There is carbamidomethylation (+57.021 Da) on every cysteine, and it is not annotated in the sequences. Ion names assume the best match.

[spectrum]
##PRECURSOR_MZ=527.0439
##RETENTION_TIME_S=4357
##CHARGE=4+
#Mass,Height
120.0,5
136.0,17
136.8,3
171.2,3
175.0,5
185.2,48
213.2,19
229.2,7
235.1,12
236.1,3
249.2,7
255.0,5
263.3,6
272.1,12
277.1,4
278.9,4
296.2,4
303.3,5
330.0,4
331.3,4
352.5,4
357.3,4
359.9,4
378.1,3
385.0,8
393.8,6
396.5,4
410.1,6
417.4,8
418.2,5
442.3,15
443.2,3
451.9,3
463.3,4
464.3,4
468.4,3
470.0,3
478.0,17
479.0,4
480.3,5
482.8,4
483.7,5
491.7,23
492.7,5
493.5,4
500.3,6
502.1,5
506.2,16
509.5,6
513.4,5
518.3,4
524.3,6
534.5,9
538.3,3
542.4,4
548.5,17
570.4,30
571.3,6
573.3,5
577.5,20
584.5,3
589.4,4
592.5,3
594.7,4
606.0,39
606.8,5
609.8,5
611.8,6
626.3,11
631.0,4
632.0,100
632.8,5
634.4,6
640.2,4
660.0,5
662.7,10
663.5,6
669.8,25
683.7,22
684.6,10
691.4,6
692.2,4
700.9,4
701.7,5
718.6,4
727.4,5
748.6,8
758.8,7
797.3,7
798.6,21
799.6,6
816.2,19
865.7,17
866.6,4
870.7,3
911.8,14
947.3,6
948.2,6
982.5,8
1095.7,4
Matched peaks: immonium Y at 136.0, y1 at 175.0, a2 at 185.2, b2 at 213.2, y2 at 272.1, y4 at 442.3, y4 13C at 443.2, y14^3+ at 506.2, y5 at 513.4, y6 at 570.4, y6 13C at 571.3, y16^3+ at 577.5, y17^3+ at 632.0, y18^3+ at 669.8, y7 at 683.7, y7 13C at 684.6, y8 at 798.6, y8 13C at 799.6, y15^2+ at 816.2, y16^2+ at 865.7, y9 at 911.8
Sequence: VLYVDDRVPHLDLGAGLPR (confident, 99%)
PTMs: none; Calculated monoisotopic mass: 2104.1429 Da; Precursor mass error: +1.7 ppm; Observed mass: 2104.146 Da; Stretches of unproven order: D6-H10, G16-L17

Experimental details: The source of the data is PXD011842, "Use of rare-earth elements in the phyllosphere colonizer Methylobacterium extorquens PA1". The analysed material came from Methylorubrum extorquens PA1. Recorded for this sample: strain: PA1; material: bacterial cells. Proteins were cut into peptides with trypsin. Instrument = Orbitrap Fusion; fragmentation = HCD. Low-resolution MS/MS; allow 0.5 m/z on fragment masses.